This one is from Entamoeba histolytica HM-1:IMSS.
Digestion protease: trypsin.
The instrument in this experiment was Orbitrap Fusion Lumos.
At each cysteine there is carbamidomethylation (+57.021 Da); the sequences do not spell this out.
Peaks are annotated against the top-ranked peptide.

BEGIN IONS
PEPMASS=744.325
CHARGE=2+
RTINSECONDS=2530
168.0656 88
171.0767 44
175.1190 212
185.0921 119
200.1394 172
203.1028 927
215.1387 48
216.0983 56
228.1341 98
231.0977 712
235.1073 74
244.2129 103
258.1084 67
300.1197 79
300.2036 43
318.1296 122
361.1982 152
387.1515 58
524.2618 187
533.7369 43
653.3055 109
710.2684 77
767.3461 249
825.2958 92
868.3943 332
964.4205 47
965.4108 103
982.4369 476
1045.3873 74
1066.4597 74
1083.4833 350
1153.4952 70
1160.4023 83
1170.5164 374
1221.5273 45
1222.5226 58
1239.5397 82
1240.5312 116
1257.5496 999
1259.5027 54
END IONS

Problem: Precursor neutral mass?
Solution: That works out to 1486.635 Da: (m/z − 1.00728) × 2.

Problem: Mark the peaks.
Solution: 1257.5496 -> y10 | 203.1028 -> a2 | 231.0977 -> b2 | 982.4369 -> y7 | 1170.5164 -> y9 | 1083.4833 -> y8 | 868.3943 -> y6 | 767.3461 -> y5 | 175.1190 -> y1 | 524.2618 -> y3 | 361.1982 -> y2 | 318.1296 -> b3 | 1240.5312 -> y10-NH3 | 653.3055 -> y4 | 965.4108 -> y7-NH3 | 1239.5397 -> y10-H2O | 300.1197 -> b3-H2O | 1066.4597 -> y8-NH3 | 1153.4952 -> y9-NH3 | 387.1515 -> b4-H2O | 216.0983 -> internal-TN | 964.4205 -> y7-H2O | 533.7369 -> y8-NH3++

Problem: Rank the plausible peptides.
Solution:
- TESSTNTNEYWR, 99%

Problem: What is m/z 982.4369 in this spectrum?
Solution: Assignment for m/z 982.4369: y7, i.e. the last 7 residues (NTNEYWR), charge 1+.

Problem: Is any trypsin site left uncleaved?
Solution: No, none.

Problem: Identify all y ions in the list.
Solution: y1, y2, y3, y4, y5, y6, y7, y8, y9 and y10.

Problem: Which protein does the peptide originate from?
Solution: Phospholipase B-like (EHI_097630, C4M934), residues 117 to 128.